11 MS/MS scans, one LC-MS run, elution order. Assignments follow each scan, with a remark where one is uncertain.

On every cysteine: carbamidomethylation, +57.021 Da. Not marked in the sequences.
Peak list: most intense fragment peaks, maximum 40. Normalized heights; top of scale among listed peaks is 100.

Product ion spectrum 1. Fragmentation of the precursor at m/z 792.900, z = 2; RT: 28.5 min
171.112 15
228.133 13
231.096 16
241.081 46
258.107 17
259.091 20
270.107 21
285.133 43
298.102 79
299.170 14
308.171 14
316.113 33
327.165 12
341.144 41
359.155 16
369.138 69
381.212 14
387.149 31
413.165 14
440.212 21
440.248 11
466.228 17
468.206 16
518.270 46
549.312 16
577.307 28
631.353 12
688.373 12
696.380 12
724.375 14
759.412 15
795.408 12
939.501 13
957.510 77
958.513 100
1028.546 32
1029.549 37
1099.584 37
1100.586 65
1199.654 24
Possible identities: {"EEGAVAAPTAGLHFSK": "99%"}
Calculated mass: 1583.7944 Da | Intensity explained: 69% | Bond coverage: 11 of 15 | Precursor neutral mass: 1583.785 Da
Ions assigned: y3 +FSK (381.212) | y4 +H (518.270) | y5 +L (631.353) | y6 +G (688.373) | y7 +A (759.412) | y9 +PT (957.510) | y10 +A (1028.546) | y11 +A (1099.584) | b2 +EE (259.091) | b3 +G (316.113) | b4 +A (387.149) | y9-H2O (939.501) | b2-H2O (241.081) | b3-H2O (298.102) | b4-H2O (369.138) | b5-H2O (468.206) | a2 (231.096) | a4 (359.155) | int. AV (171.112) | int. GAV (228.133) | int. EGA (258.107) | int. HF (285.133) | int. GAVA (299.170) | int. GLH (308.171) | int. PTAG (327.165) | int. PTAGL (440.248) | int. PTAGLH (577.307) | y10 iso1 (1029.549)

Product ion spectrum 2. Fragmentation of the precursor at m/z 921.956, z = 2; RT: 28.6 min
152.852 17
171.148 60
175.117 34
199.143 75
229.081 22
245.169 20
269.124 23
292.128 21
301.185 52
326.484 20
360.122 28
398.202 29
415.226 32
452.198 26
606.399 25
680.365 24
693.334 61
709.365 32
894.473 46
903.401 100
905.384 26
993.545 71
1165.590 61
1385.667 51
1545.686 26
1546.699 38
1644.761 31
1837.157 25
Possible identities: {"VVVCGYGDVGKGTAASFR": "90%"}
Calculated mass: 1841.9094 Da | Intensity explained: 54% | Bond coverage: 8 of 17 | Precursor neutral mass: 1841.897 Da
Ions assigned: y1 +R (175.117) | y7 (709.365) | y9 +GK (894.473) | y10 +V (993.545) | y12 +GD (1165.590) | y14 +GY (1385.667) | y14²⁺ (693.334) | y15 +C (1545.686) | y16 +V (1644.761) | b2 +VV (199.143) | a2 (171.148) | y15 iso1 (1546.699)

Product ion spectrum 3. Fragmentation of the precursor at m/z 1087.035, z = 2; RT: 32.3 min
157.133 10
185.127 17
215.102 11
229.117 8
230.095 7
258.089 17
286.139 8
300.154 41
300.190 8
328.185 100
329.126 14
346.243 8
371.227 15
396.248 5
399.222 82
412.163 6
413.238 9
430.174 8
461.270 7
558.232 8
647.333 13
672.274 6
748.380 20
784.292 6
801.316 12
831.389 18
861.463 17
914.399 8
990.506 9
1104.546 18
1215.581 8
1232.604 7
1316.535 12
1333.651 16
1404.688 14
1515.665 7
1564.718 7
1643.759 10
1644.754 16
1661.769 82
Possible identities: {"VDIAIPCATQNELTGEDAKK": "99%"}
Calculated mass: 2172.0732 Da | Intensity explained: 91% | Bond coverage: 15 of 19 | Precursor neutral mass: 2172.055 Da
Ions assigned: y3 +AKK (346.243) | y4 +D (461.270) | y6 +GE (647.333) | y7 +T (748.380) | y8 +L (861.463) | y9 +E (990.506) | y10 +N (1104.546) | y11 +Q (1232.604) | y12 +T (1333.651) | y13 +A (1404.688) | y14 +C (1564.718) | y15 +P (1661.769) | y15²⁺ (831.389) | b2 +VD (215.102) | b3 +I (328.185) | b4 +A (399.222) | y11-NH3 (1215.581) | y15-H2O (1643.759) | y15-NH3 (1644.754) | a3 (300.190) | a4 (371.227) | int. IA-CO (157.133) | int. IA (185.127) | int. DI (229.117) | int. PC-CO (230.095) | int. PC (258.089) | int. DIA (300.154) | int. PCA (329.126) | int. DIAI (413.238) | int. PCAT (430.174) | int. PCATQ (558.232) | int. PCATQN (672.274)

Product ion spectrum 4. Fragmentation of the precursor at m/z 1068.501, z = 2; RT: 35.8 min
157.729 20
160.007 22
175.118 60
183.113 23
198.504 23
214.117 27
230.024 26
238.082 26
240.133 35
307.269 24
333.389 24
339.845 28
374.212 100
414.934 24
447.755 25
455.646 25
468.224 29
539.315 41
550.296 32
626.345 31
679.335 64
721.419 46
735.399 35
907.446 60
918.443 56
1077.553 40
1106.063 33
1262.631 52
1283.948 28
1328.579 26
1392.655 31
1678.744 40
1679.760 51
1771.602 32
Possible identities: {"LSEKGDDEANGIIDEDFLR": "90%"}
Calculated mass: 2135.0019 Da | Intensity explained: 34% | Bond coverage: 7 of 18 | Precursor neutral mass: 2134.987 Da
Ions assigned: y1 +R (175.118) | y4 +DFL (550.296) | y5 +E (679.335) | y7 +ID (907.446) | y9 +GI (1077.553) | y11 +AN (1262.631) | y15 (1678.744) | b2-H2O (183.113) | y15 iso1 (1679.760)

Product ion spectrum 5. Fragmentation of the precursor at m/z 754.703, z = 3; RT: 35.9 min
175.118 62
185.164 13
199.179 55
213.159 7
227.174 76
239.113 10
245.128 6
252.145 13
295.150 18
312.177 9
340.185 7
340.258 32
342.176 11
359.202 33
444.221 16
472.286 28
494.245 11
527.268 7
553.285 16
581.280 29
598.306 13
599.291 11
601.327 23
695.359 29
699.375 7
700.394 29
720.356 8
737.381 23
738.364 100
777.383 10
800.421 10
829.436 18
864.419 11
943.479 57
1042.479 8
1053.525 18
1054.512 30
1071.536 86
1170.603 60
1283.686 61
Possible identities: {"KPLNM(ox)ILDDGGDLTNM(ox)VIDR": "60%"}
Precursor neutral mass: 2261.087 Da
Ions assigned: y1 +R (175.118) | y7 (864.419) | b11 (1170.603) | y6-CH4SO (699.375) | y7-CH4SO (800.421)

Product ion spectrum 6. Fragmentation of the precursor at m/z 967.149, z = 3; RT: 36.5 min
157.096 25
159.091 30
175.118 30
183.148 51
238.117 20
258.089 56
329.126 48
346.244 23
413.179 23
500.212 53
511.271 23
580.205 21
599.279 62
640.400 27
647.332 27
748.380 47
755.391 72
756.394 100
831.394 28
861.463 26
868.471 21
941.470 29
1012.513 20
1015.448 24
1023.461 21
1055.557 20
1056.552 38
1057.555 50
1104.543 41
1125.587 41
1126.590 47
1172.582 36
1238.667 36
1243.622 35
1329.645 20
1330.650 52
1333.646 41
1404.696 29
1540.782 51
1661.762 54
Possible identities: {"SPWEVKVDIAIPCATQNELTGEDAKK": "90%"}
Calculated mass: 2898.4433 Da | Intensity explained: 47% | Bond coverage: 12 of 25 | Precursor neutral mass: 2898.425 Da
Ions assigned: y3 +AKK (346.244) | y6 +GED (647.332) | y7 +T (748.380) | y8 +L (861.463) | y10 +NE (1104.543) | y12 +TQ (1333.646) | y13 +A (1404.696) | y15 +PC (1661.762) | y15²⁺ (831.394) | b4 (500.212) | b5 +V (599.279) | b8 +KVD (941.470) | b10 +IA (1125.587) | b11 +I (1238.667) | a2 (157.096) | int. PCA (329.126) | int. PWE (413.179) | immonium W (159.091) | b10 iso1 (1126.590)

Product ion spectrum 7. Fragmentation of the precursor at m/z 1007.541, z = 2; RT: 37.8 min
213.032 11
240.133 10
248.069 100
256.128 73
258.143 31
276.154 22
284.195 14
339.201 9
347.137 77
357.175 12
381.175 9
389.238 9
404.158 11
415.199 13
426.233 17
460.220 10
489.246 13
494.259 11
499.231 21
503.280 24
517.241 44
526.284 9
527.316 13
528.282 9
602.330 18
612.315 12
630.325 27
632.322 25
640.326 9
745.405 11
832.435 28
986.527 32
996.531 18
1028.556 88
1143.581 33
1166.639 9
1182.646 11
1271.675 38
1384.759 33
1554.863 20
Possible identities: {"SCVLGIIKDPVSIENIEK": "99%"}
Calculated mass: 2013.0816 Da | Intensity explained: 78% | Bond coverage: 14 of 17 | Precursor neutral mass: 2013.067 Da
Ions assigned: y2 +EK (276.154) | y3 +I (389.238) | y4 +N (503.280) | y5 +E (632.322) | y6 +I (745.405) | y7 +S (832.435) | y9 +PV (1028.556) | y10 +D (1143.581) | y11 +K (1271.675) | y12 +I (1384.759) | y14 +GI (1554.863) | b2 +SC (248.069) | b3 +V (347.137) | b4 +L (460.220) | b5 +G (517.241) | b6 +I (630.325) | b9 +IKD (986.527) | b11 +PV (1182.646) | y2-H2O (258.143) | b5-H2O (499.231) | b6-H2O (612.315) | a5 (489.246) | a6 (602.330) | int. LGI (284.195) | int. IEN (357.175) | int. PVSIE (526.284) | int. PVSIEN (640.326)

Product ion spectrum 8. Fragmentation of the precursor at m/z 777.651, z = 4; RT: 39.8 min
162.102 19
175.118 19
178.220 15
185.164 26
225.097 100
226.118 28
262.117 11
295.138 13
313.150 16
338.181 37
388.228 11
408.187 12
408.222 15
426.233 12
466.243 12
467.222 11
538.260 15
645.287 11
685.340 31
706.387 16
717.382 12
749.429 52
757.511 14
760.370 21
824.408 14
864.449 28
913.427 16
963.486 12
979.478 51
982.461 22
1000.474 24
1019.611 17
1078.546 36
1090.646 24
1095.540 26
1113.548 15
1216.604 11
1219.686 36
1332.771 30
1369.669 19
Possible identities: {"VIPQSLPYHFNIIDTPGHVDFTVEVNR": "90%"}
Calculated mass: 3106.5876 Da | Intensity explained: 33% | Bond coverage: 8 of 26 | Precursor neutral mass: 3106.575 Da
Ions assigned: y1 +R (175.118) | y3 +VN (388.228) | y6 +TVE (717.382) | y7 +F (864.449) | y8 +D (979.478) | y9 +V (1078.546) | y12 +PGH (1369.669) | y12²⁺ (685.340) | y17²⁺ (963.486) | b20-H2O²⁺ (1113.548) | a2 (185.164) | int. PQS-H2O (295.138) | int. PQS (313.150) | int. IPQS (426.233)

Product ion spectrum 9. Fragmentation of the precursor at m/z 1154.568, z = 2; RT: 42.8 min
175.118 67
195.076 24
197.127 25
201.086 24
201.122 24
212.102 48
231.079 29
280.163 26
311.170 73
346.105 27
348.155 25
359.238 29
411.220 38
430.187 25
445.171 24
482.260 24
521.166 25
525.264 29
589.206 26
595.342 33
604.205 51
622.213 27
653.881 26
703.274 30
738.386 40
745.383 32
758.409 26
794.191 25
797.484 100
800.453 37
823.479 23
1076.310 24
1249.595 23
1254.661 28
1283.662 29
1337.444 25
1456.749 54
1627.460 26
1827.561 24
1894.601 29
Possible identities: {"EFDM(ox)TVITTVPNVSYLAYTK": "90%"}
Calculated mass: 2307.1345 Da | Intensity explained: 19% | Bond coverage: 6 of 19 | Precursor neutral mass: 2307.121 Da
Ions assigned: y3 +YTK (411.220) | y4 +A (482.260) | y5 +L (595.342) | y6 +Y (758.409) | y11 (1254.661) | y13 +TT (1456.749) | b4-H2O (521.166) | b5-H2O (622.213)

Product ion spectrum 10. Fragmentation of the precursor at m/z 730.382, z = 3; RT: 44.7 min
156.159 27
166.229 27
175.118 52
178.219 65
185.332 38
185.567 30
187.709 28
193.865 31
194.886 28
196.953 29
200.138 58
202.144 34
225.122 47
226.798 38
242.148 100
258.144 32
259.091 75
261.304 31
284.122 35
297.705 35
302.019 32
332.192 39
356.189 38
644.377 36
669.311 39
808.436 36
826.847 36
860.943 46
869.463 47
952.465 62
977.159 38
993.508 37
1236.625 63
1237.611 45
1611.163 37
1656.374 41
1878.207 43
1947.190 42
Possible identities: {"IQNIEELLNGIKDFTEGQK": "90%"}
Calculated mass: 2188.1376 Da | Intensity explained: 27% | Bond coverage: 6 of 18 | Precursor neutral mass: 2188.124 Da
Ions assigned: y3 +GQK (332.192) | y8 (952.465) | y11 +NGI (1236.625) | y15²⁺ (860.943) | b2 +IQ (242.148) | b3 +N (356.189) | y2-NH3 (258.144) | b2-NH3 (225.122)

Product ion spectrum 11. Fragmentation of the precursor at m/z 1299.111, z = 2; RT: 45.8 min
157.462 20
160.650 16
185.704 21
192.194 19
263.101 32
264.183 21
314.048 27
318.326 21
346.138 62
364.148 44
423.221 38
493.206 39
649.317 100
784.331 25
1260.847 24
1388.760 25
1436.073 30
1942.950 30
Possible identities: {"DFTFVCPTELHAFQAALPEFEK": "60%"}
Precursor neutral mass: 2596.207 Da
Ions assigned: y3 +FEK (423.221) | y5 +PE (649.317) | b2 +DF (263.101) | b3 +T (364.148) | b3-H2O (346.138) | b4-H2O (493.206)

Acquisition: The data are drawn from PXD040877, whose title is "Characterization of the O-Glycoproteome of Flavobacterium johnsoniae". The sample originates from Flavobacterium johnsoniae UW101. Recorded for this sample: strain: UW101; material: soluble fraction; extract: SDS-PAGE gel bands, trypsin digest. The peptides come from proteins digested with trypsin. Data were collected on Orbitrap Fusion Lumos.